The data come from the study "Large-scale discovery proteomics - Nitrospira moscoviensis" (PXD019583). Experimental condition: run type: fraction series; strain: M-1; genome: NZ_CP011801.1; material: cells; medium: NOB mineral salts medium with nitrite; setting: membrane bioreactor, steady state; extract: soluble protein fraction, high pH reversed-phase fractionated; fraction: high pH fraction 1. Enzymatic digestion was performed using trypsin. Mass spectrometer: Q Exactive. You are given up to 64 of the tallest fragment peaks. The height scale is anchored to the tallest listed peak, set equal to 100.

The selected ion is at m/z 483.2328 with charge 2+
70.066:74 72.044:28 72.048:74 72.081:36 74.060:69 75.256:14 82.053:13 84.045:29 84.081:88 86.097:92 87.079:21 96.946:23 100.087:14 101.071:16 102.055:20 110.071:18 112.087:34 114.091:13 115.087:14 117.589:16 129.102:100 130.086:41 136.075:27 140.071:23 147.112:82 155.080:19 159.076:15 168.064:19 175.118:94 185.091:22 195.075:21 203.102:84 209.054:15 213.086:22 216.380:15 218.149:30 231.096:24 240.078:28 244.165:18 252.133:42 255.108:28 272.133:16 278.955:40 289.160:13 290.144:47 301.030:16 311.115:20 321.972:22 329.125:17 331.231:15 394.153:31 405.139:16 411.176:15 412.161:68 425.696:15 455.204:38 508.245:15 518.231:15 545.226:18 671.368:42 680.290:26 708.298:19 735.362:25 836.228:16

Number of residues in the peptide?
8 residues long.

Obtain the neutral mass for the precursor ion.
Take the m/z, subtract 1.00728, multiply what remains by 2, and you get 964.451 Da.

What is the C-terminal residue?
K, lysine.

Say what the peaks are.
147.112: y(1), 218.149: y(2), 331.231: y(3), 735.362: y(6), 231.096: b(2), 129.102: y(1)-H2O, 130.086: y(1)-NH3, 671.368: y(6)-CH4SO, 213.086: b(2)-H2O, 74.060: a(1), 203.102: a(2), 405.139: EM(ox)Q internal, 84.045: immonium E-H2O, 84.081: immonium K-NH3, 86.097: immonium L/I, 101.071: immonium Q, 102.055: immonium E

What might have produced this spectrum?
TEM(ox)QELAK
ID confidence: 95%

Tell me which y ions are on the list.
y1, y2, y3 and y6.